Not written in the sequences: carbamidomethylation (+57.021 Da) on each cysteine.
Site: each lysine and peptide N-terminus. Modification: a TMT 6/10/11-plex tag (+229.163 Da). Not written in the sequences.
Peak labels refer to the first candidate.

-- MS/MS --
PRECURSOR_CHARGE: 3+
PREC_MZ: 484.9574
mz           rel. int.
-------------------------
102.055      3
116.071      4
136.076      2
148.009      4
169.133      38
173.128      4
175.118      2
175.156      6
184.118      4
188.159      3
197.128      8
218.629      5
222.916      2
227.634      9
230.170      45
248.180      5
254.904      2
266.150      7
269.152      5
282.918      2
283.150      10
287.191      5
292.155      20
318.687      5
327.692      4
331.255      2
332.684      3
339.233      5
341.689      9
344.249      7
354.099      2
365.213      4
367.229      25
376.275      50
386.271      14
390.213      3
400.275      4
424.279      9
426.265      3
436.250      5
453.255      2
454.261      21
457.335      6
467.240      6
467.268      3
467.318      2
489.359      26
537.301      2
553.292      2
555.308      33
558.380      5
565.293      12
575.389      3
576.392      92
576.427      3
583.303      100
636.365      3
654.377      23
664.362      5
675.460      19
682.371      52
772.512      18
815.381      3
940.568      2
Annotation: y1 +K 376.28 | y2 +L 489.36 | b1 +H 367.23 | b1^2 184.12 | b2 +S 454.26 | b2^2 227.63 | b3 +E 583.30 | b3^2 292.16 | b4 +V 682.37 | b4^2 341.69 | b5^2 +P 390.21 | b2-H2O 436.25 | b2-H2O^2 218.63 | b3-H2O 565.29 | b3-H2O^2 283.15 | b4-H2O 664.36 | b4-H2O^2 332.68 | a1 339.23 | a2 426.27 | a3 555.31 | a4 654.38 | internal VP-CO 169.13 | internal VP 197.13 | E immonium 102.06 | cleaved tag 230.17
Candidate: HSEVPQGLK - toss-up or HSEPVQGLK - long shot
Neutral mass: 1451.850 Da

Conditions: Source organism: Mus musculus. Conditions of this sample: strain: C57BL/6J; genotype: wild type. The proteins had been digested by trypsin. Tandem mass spectra were obtained on Orbitrap Fusion Lumos.